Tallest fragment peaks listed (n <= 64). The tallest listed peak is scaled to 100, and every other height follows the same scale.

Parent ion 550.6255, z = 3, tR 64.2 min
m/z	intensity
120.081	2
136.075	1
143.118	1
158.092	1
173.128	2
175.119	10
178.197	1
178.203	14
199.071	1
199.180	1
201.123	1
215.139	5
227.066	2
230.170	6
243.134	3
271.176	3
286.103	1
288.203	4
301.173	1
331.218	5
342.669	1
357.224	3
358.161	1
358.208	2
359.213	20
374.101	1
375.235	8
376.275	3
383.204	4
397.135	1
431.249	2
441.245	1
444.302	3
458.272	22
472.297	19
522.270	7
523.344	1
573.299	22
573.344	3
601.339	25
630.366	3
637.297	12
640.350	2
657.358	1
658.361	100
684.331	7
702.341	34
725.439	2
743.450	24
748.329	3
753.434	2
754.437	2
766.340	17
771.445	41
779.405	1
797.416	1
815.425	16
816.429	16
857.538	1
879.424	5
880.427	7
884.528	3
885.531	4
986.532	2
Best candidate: [TMT6plex]-ELEGLLEDM[Oxidation]SIR
Estimated confidence: 99%
Modified residues: a TMT 6/10/11-plex tag on the N-terminus and oxidation on M9
Error: +0.1 ppm
Intensity explained: 87%
Source protein: Transport and Golgi organization protein 1 homolog (Mia3, Q8BI84)
Residues: 928-939
Taxon: Mus musculus
Peak identities:
  158.092 y1-NH3
  173.128 internal-SI-CO
  175.119 y1
  201.123 internal-SI
  215.139 internal-LE-CO
  230.170 cleaved tag
  243.134 internal-LE
  271.176 y2-NH3
  288.203 y2
  331.218 a1
  357.224 y3-H2O
  358.161 internal-LED
  358.208 y3-NH3
  359.213 b1
  375.235 y3
  444.302 a2
  458.272 y4-CH4SO
  472.297 b2
  522.270 y4
  573.299 y5-CH4SO
  573.344 a3
  601.339 b3
  630.366 a4
  637.297 y5
  640.350 b4-H2O
  658.361 b4
  702.341 y6-CH4SO
  743.450 a5
  748.329 y6-H2O
  753.434 b5-H2O
  766.340 y6
  771.445 b5
  815.425 y7-CH4SO
  816.429 y7-CH4SO 13C
  879.424 y7
  884.528 b6

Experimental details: Organism of origin: Mus musculus. The sample: run type: fraction series; material: liver; genotype: Hlcs floxed; time: 24 h fasted; tmt mix: eGFP-injected control and iCre-injected Hlcs liver knockout; fraction: 19. The protein sample was treated with trypsin for digestion. The measurements used Orbitrap Fusion Lumos as the mass spectrometer and HCD for fragmentation.